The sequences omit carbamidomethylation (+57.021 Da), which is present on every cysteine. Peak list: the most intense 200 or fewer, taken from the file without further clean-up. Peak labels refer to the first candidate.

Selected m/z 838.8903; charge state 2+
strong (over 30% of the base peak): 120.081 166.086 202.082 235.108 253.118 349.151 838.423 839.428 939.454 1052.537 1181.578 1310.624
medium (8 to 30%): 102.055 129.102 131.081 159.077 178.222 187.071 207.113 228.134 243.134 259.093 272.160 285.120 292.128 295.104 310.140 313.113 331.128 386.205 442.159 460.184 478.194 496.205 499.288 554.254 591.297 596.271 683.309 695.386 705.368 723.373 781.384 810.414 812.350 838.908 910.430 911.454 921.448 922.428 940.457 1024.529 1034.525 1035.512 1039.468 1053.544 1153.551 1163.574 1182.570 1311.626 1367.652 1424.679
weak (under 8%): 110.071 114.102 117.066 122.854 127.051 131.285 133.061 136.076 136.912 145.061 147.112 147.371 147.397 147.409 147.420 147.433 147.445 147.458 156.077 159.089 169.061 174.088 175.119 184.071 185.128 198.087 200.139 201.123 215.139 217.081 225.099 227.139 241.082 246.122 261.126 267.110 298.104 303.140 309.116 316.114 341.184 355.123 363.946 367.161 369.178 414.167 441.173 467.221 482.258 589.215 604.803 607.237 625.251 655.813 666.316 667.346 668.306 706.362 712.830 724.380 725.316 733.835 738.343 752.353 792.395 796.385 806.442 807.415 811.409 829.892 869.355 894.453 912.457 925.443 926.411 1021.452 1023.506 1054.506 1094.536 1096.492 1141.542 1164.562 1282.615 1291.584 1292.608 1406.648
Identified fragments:
y1 +F	166.086
y2 +S	253.118
y3 +G	310.140
y4 +G	367.161
y5 +E	496.205
y6 +E	625.251
y12	1291.584
b2 +SA	159.077
b3 +L	272.160
b4 +N	386.205
b5 +L	499.288
b7 +SH	723.373
b8 +S	810.414
b9 +E	939.454
b10 +L	1052.537
b11 +E	1181.578
b11²⁺	591.297
b12 +E	1310.624
b12²⁺	655.813
b13 +G	1367.652
b14 +G	1424.679
b14²⁺	712.830
y2-H2O	235.108
y3-H2O	292.128
y4-H2O	349.151
y5-H2O	478.194
y6-H2O	607.237
b4-NH3	369.178
b5-NH3	482.258
b7-H2O	705.368
b7-NH3	706.362
b8-H2O	792.395
b9-H2O	921.448
b9-NH3	922.428
b10-H2O	1034.525
b10-NH3	1035.512
b11-H2O	1163.574
b11-NH3	1164.562
b12-H2O	1292.608
b14-H2O	1406.648
a2	131.081
a7	695.386
a9	911.454
a12	1282.615
p-H2O²⁺	829.892
int. GS-CO	117.066
int. GS-H2O	127.051
int. GS	145.061
int. EG-H2O	169.061
int. GGS-H2O	184.071
int. AL	185.128
int. EG	187.071
int. LN-CO	200.139
int. LS	201.123
int. GGS	202.082
int. EL-CO	215.139
int. SE	217.081
int. SH	225.099
int. LN	228.134
int. EE-H2O	241.082
int. EL	243.134
int. EE	259.093
int. EEG-H2O	298.104
int. EEG	316.114
int. EGGS	331.128
int. SHSE	441.173
int. HSEL	467.221
E immonium	102.055
H immonium	110.071
F immonium	120.081
b7 M+1	724.380
b8 M+1	811.409
a9 M+1	912.457
b9 M+1	940.457
b10 M+1	1053.544
b11 M+1	1182.570
b12 M+1	1311.626
Proposed peptides:
- SALNLSHSELEEGGSF [confident]
Modified residues: none; Mass error: -1.7 ppm; Matched intensity: 70%; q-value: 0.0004; Precursor neutral mass: 1675.766 Da; Residues whose order the peaks leave open: S1-A2, S6-H7

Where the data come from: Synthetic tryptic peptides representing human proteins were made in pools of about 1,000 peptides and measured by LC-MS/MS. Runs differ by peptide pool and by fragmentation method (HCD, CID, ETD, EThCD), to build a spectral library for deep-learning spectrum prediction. Recorded for this sample: run type: standard; material: synthetic tryptic peptide pool. The instrument was Orbitrap Fusion ETD, and the fragmentation method was HCD. No biological sample was used; the peptides were synthesised.